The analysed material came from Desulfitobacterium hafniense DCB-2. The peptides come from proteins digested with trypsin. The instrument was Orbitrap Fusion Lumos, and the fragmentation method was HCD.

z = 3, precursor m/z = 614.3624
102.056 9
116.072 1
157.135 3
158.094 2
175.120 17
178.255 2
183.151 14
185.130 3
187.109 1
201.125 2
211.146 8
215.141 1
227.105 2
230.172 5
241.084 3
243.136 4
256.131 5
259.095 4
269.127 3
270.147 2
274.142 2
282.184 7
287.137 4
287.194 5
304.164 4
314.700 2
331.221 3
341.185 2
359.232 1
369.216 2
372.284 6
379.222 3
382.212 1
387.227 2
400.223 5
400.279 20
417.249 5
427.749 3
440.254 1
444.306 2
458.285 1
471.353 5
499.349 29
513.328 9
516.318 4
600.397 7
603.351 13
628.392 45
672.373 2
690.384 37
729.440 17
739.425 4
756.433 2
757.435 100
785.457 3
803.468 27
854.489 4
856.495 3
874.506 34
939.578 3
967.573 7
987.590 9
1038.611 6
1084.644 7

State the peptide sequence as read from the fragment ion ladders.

Since the precursor at m/z 614.3624 has charge 3+, its neutral mass is 1840.065 Da.

Here is the y series, read from the C-terminus and starting from water plus a proton (19.018):
y1 175.120: +156.102 = R
y2 304.164: +129.044 = E
y3 417.249: +113.085 = L/I
y4 516.318: +99.069 = V
y5 603.351: +87.033 = S
y6 690.384: +87.033 = S
y7 803.468: +113.084 = L/I
y8 874.506: +71.038 = A
y9 987.590: +113.084 = L/I
y10 1084.644: +97.054 = P
From the last y ion to the whole peptide (MH+): 756.43 = a stretch that the mass alone does not identify

Starting from a proton (1.007), the b series reads from the N-terminus:
b1 287.194: +286.187 = G with the terminal +229.16
b2 400.279: +113.085 = L/I
b3 499.349: +99.070 = V
b4 628.392: +129.043 = E
b5 757.435: +129.043 = E
b6 854.489: +97.054 = P
b7 967.573: +113.084 = L/I
b8 1038.611: +71.038 = A

The peptide comes out as (tmt)-GLVEEPLALSSVLER, calculated mass 1840.051 Da. The ladders do not distinguish L from I.

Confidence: firm
Fragment annotation: 757.435: b5; 628.392: b4; 690.384: y6; 874.506: y8; 499.349: b3; 803.468: y7; 400.279: b2; 175.120: y1; 729.440: a5; 183.151: int(PL-CO); 603.351: y5; 987.590: y9; 102.056: E immonium; 211.146: int(PL); 967.573: b7; 600.397: a4; 1084.644: y10; 282.184: int(PLA); 372.284: a2; 1038.611: b8; 417.249: y3; 230.172: tag ion; 287.194: b1; 256.131: int(SSV-H2O); 400.223: y3-NH3; 471.353: a3; 516.318: y4; 739.425: b5-H2O; 854.489: b6; 259.095: int(EE); 287.137: y2-NH3; 304.164: y2; 243.136: int(LE); 157.135: int(LA-CO); 241.084: int(EE-H2O); 939.578: a7; 785.457: y7-H2O; 185.130: int(LA); 856.495: y8-H2O; 274.142: int(SSV); 158.094: y1-NH3; 672.373: y6-H2O; 201.125: int(LS); 387.227: int(LSSV); 227.105: int(EP); 215.141: int(LE-CO); 187.109: int(SV)